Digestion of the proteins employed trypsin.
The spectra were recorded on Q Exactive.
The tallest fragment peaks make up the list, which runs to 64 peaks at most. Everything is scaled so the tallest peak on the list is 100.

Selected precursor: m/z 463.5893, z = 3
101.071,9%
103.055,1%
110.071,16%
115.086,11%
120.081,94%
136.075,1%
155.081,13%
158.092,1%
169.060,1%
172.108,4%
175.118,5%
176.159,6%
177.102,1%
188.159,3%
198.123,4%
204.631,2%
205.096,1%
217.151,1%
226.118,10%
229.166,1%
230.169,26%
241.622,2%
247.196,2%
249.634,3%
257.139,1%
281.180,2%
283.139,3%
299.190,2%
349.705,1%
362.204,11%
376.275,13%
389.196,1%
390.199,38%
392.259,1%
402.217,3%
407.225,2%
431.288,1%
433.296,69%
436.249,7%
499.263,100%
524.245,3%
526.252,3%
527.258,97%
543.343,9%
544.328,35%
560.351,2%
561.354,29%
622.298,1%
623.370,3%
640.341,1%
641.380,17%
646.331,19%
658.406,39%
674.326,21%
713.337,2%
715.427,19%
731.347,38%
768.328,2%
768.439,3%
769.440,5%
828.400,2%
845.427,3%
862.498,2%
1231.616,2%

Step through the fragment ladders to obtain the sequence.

Neutral mass 1387.746 Da (precursor m/z 463.5893, 3+).

y ions in order from the C-terminus, measured from water plus a proton (19.018):
y1 376.275: +357.257 = K(+229.16)
y2 433.296: +57.021 = G
y3 561.354: +128.058 = Q
y4 658.406: +97.052 = P
y5 715.427: +57.021 = G
y6 862.498: +147.071 = F
From the final y ion to the full peptide (MH+): 526.26 = a gap (could be C(+57.02) + H, after taking off the terminal +229.16, in either order)

The b-ion series, read from the N-terminus, with a start of 1.007 (one proton):
b1 390.199: +389.192 = C(+57.02) with the terminal +229.16
b2 527.258: +137.059 = H
b3 674.326: +147.068 = F
b4 731.347: +57.021 = G
b5 828.400: +97.053 = P
Spacing between the final b ion and MH+ minus water: 542.34 = a gap, left open

We match the spectrum to (tmt)-C(cam)HFGPQGK(tmt), calculated mass 1387.744 Da.

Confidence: 99%
Fragment assignments: 376.28 is y1, 433.30 is y2, 217.15 is y2++, 561.35 is y3, 281.18 is y3++, 658.41 is y4, 715.43 is y5, 862.50 is y6, 390.20 is b1, 527.26 is b2, 674.33 is b3, 731.35 is b4, 828.40 is b5, 543.34 is y3-H2O, 544.33 is y3-NH3, 641.38 is y4-NH3, 349.71 is y5-NH3++, 713.34 is b4-H2O, 362.20 is a1, 499.26 is a2, 646.33 is a3, 155.08 is internal GP, 177.10 is internal FG-CO, 198.12 is internal PQ-CO, 205.10 is internal FG, 226.12 is internal PQ, 283.14 is internal GPQ, 101.07 is imm. Q, 110.07 is imm. H, 120.08 is imm. F, 230.17 is intact tag